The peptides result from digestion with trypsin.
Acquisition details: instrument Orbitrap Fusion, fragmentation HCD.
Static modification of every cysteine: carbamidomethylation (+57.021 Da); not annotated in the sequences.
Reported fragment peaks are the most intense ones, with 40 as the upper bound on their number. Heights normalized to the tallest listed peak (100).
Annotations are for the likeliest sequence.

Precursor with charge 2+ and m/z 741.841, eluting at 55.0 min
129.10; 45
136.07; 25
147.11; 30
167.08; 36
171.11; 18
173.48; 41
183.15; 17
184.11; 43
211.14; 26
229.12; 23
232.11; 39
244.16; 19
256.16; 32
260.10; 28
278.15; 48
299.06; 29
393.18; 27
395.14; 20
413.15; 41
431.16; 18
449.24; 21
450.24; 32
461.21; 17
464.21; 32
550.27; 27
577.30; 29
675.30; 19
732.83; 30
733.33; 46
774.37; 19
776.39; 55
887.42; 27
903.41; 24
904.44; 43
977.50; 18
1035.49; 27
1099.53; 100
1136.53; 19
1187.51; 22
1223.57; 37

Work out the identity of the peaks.
mz,ion
147.11,y1
278.15,y2
393.18,y3
464.21,y4
577.30,y5
776.39,y7
904.44,y8
1035.49,y9
1136.53,y10
1223.57,y11
260.10,b2
129.10,y1-18
887.42,y8-17
431.16,b4-17
1187.51,b11-18
232.11,a2
732.83,parent-18^2
733.33,parent-18^2 13C

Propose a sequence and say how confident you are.
#1 QMSTMQAQLADMK, probability 99%
Apparently also in the isolation window: GVVEPVEVVDNGDR, charge 2, m/z 742.37; its peaks: b3 256.16, y4 461.21, y6 675.30, y7 774.37, y8 903.41, y10 1099.53